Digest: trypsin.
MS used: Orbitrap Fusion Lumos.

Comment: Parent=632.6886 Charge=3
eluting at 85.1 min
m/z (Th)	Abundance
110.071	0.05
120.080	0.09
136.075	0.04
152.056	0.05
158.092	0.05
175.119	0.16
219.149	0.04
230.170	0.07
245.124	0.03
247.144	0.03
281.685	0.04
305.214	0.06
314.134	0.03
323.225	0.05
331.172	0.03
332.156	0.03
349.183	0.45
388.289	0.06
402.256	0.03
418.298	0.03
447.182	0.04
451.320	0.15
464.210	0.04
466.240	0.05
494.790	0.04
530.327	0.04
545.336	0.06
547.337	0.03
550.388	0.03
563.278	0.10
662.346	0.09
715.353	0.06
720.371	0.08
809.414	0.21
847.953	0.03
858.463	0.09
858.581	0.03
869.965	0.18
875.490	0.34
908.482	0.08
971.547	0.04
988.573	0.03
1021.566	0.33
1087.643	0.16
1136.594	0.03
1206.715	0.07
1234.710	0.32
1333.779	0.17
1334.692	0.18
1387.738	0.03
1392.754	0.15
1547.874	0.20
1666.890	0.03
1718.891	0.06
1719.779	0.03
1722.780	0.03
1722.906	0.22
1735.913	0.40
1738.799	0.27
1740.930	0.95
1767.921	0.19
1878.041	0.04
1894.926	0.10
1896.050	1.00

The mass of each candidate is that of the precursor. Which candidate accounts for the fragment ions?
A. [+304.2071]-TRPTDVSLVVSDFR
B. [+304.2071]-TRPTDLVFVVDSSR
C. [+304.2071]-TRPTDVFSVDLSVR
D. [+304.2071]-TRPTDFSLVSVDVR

[+304.2071]-TRPTDLVFVVDSSR, listed as B. b and y ion matches: 6 for A, 18 for B, 6 for C and 6 for D.

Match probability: 0.99
Fragment ions:
ion	m/z
imm. F	120.080
y1-NH3	158.092
y1	175.119
int VF-CO	219.149
y2-NH3	245.124
int VF	247.144
b2++	281.685
tag ion	305.214
int PTD	314.134
y3-H2O	331.172
y3-NH3	332.156
y3	349.183
y4-NH3	447.182
y4	464.210
b6++	494.790
b2-NH3	545.336
y5	563.278
y6	662.346
y7	809.414
b5-NH3	858.463
b5	875.490
y8	908.482
b6-NH3	971.547
b6	988.573
y9	1021.566
b7	1087.643
y10	1136.594
a8	1206.715
b8	1234.710
b9	1333.779
y12	1334.692
b11	1547.874
prec	1896.050